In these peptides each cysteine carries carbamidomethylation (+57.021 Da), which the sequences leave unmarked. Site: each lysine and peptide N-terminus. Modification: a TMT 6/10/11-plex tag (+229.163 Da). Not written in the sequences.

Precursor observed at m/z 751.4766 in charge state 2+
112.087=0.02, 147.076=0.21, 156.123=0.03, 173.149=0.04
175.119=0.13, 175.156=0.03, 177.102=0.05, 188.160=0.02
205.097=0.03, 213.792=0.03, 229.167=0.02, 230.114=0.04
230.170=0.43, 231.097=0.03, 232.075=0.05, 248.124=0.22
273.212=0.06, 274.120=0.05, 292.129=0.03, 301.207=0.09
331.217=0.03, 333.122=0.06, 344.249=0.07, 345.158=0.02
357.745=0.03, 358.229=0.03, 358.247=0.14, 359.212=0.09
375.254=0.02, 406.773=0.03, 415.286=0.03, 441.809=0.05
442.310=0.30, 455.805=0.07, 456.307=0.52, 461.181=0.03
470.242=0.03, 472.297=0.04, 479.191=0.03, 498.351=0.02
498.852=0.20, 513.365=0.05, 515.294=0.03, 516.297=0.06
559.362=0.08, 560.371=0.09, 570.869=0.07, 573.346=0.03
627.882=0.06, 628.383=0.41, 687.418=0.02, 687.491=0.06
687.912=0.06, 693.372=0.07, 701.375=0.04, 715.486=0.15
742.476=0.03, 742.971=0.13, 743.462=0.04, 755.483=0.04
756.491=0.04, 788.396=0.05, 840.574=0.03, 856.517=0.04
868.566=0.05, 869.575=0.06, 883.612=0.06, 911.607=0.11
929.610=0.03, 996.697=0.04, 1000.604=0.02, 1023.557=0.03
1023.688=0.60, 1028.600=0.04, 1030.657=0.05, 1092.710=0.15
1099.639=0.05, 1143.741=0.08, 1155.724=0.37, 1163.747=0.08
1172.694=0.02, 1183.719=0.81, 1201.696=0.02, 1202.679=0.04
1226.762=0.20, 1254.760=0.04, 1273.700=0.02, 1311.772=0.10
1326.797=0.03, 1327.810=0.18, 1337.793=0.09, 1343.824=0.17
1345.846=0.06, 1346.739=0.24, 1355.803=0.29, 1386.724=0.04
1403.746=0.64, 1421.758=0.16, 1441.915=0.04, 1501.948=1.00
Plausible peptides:
1) ELTAVVQKR (0.90)
Calculated monoisotopic mass: 1500.9394 Da
Mass error: -0.5 ppm
Matched intensity: 19%
Cleavages seen: 4 of 8
From protein: Small ribosomal subunit protein uS3 (RPS3, P23396)
Protein positions: 68-76
Observed mass: 1500.939 Da
Order taken from the database: A4-K8
Matched peaks: 112.087 [immonium R-NH3], 175.119 [y1], 230.170 [tag ion], 331.217 [a1], 359.212 [b1], 472.297 [b2], 573.346 [b3], 742.476 [precursor-H2O 2+], 742.971 [precursor-NH3 2+], 929.610 [y6], 1030.657 [y7], 1143.741 [y8], 1501.948 [precursor]

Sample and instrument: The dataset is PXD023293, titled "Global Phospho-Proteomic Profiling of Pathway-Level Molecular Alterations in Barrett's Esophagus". Sample organism: Homo sapiens. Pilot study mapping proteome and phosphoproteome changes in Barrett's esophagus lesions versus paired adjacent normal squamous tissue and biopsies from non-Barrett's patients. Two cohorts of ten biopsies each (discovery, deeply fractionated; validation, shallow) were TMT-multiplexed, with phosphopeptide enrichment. Recorded for this sample: material: esophageal biopsy; multiplexed: Barrett's esophagus, paired adjacent normal and non-Barrett's control biopsies. Proteolysis was carried out with trypsin. The experiment used Q Exactive HF-X as its mass spectrometer. These are deconvoluted peaks, so an ion of higher charge, the precursor included, can appear at its 1+ m/z.